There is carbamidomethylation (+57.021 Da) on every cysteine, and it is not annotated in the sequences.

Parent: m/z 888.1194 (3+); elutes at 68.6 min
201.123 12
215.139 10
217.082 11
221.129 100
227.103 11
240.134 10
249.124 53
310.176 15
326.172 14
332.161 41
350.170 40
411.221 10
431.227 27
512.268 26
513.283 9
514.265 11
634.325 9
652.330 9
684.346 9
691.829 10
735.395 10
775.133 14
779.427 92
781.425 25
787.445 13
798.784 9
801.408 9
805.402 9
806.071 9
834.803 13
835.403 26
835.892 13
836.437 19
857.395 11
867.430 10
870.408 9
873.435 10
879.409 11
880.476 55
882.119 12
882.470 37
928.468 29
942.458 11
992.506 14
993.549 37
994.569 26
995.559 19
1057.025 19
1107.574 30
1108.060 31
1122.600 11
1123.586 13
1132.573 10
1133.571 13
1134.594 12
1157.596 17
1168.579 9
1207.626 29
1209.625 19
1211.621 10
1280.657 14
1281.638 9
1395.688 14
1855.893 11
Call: TFTVTEKPEVIDASELTPAVTTYK with a sodium ion in place of a proton (+21.982 Da); the site is not settled
Reliability: high, 90%
Source protein: Immunoglobulin G-binding protein G (spg, P06654)
Species: Streptococcus sp.
Labelled peaks: TV internal (201.123), LT internal (215.139), SE internal (217.082), a2 (221.129), b2 (249.124), y2 (310.176), b3-18 (332.161), b3 (350.170), y3 (411.221), b4-18 (431.227), y4 (512.268), b11^2 (634.325), y7 (779.427), b15^2 (835.403), y8 (880.476), precursor-18^3 (882.119), y17^2 (928.468), b17^2 (942.458), y18^2 (992.506), y9 (993.549), y19^2 (1057.025), y20^2 (1107.574), y10 (1122.600), b22-17^2 (1168.579), y22^2 (1207.626), y11 (1209.625), y12 (1280.657), y13 (1395.688)

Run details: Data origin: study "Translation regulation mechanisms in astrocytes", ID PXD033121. Sample origin: Mus musculus. Peptides were produced with trypsin as the protease. Instrument and fragmentation method: Q Exactive HF, HCD.